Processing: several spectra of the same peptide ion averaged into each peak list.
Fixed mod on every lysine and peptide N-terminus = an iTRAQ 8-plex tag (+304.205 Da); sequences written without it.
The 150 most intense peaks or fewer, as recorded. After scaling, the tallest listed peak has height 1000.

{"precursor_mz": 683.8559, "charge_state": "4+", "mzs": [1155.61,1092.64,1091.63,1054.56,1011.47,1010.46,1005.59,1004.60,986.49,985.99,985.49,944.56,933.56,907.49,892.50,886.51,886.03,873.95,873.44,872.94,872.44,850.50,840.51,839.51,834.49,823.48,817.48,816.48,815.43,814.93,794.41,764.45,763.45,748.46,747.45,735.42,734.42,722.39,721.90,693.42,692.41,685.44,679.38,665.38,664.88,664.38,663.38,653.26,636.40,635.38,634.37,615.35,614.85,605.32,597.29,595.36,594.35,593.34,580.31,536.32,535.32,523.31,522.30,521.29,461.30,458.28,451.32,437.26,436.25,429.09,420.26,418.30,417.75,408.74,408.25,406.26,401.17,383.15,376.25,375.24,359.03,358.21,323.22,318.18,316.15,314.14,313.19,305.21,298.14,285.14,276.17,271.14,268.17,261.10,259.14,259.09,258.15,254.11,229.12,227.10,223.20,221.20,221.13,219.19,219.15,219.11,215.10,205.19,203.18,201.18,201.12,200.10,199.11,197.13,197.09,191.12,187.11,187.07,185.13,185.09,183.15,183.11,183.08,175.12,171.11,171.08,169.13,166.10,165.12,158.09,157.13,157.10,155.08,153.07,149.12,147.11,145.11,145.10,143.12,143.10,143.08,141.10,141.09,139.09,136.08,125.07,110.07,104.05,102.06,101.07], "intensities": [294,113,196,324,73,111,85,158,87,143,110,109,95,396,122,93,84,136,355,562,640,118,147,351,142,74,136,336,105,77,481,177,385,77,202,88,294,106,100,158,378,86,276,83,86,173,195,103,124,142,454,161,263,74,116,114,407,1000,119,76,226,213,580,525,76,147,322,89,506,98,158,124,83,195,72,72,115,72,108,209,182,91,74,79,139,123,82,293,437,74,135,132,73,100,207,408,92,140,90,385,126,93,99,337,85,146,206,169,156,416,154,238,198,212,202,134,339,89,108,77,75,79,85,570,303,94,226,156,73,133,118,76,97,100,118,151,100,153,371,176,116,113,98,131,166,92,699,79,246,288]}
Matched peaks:
101.07  imm Q
102.06  imm E
104.05  imm M
110.07  imm H
158.09  y1-NH3+
175.12  y1+
259.14  y2-NH3+
276.17  y2+
298.14  PEA internal
305.21  cleaved tag
318.18  VAF internal
358.21  y3-NH3+
375.24  y3+
376.25  y3+ isotope
401.17  VN(deam)AD internal
436.25  b1+
437.26  b1+ isotope
522.30  y4+
523.31  y4+ isotope
535.32  b2+
536.32  b2+ isotope
593.34  y5+
594.35  PIFHV internal
595.36  PIFHV internal isotope
614.85  b8++
615.35  b8++ isotope
663.38  b3+
664.38  b3+ isotope
665.38  b3+ 2nd isotope
692.41  y6+
693.42  y6+ isotope
721.90  b10++
722.39  b10++ isotope
734.42  b4+
735.42  b4+ isotope
763.45  y7+
764.45  y7+ isotope
814.93  b12++
815.43  b12++ isotope
872.44  b13++
872.94  b13++ isotope
873.44  b13++ 2nd isotope
873.95  b13++ 3rd isotope
892.50  y8+
944.56  b6+
985.49  b15++
985.99  b15++ isotope
986.49  b15++ 2nd isotope
1091.63  b7+
1092.64  b7+ isotope
Call: MVQAPIFHVN(deam)ADDPEAVAFVTR - 0.99
PTMs: deamidation on N10; Monoisotopic mass: 2731.3946 Da; Share of listed intensity explained: 43%; Bond coverage: 18 of 21; Protein match: 2-oxoglutarate dehydrogenase E1 component (sucA, P0AFG3); Protein's organism: Escherichia coli

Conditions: The analysed material came from Escherichia coli. The method of fragmentation was HCD.